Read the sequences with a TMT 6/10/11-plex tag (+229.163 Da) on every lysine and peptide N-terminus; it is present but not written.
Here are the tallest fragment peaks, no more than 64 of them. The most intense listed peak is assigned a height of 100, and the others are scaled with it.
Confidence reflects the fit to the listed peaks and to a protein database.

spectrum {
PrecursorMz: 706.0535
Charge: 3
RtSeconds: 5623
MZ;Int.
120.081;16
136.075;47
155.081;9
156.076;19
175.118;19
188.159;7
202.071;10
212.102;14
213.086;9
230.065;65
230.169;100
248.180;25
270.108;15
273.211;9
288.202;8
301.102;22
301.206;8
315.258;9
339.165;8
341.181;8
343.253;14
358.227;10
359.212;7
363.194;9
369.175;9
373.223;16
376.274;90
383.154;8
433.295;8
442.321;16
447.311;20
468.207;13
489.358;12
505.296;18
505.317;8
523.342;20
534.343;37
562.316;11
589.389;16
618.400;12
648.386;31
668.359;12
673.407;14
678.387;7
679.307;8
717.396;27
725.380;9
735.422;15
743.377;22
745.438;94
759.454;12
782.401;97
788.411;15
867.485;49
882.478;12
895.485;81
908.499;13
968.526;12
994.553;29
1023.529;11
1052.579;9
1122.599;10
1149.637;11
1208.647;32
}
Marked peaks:
120.08 → imm F
136.08 → imm Y
212.10 → int PN
230.17 → intact tag
273.21 → a1
301.21 → b1
358.23 → b2
373.22 → y5++
376.27 → y1
447.31 → y2
505.30 → b3
534.34 → y3
648.39 → y4
668.36 → b4
725.38 → b5
745.44 → y5
782.40 → b6
867.49 → a7
895.49 → b7
908.50 → y6
994.55 → b8
1023.53 → y7
1122.60 → y8
1208.65 → b10
Possible sequences:
* AGFYGGLVVDYPNSAK (99%)
Mods: only the fixed ones
Formula: C93[13C]8H152N20[15N]2O27
Backbone bonds with an ion: 15 of 15
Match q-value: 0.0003
Protein match: 18S rRNA (guanine-N(7))-methyltransferase (Dmel\CG10903, Q9VHW6)
Protein positions: 179-194
Organism: Drosophila melanogaster
Order not shown by the fragments: none

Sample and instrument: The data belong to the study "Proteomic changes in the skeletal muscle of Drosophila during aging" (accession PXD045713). Organism(s): Drosophila melanogaster. Peptides were produced with trypsin as the protease. Instrument used: Orbitrap Fusion. Fragmentation used: HCD.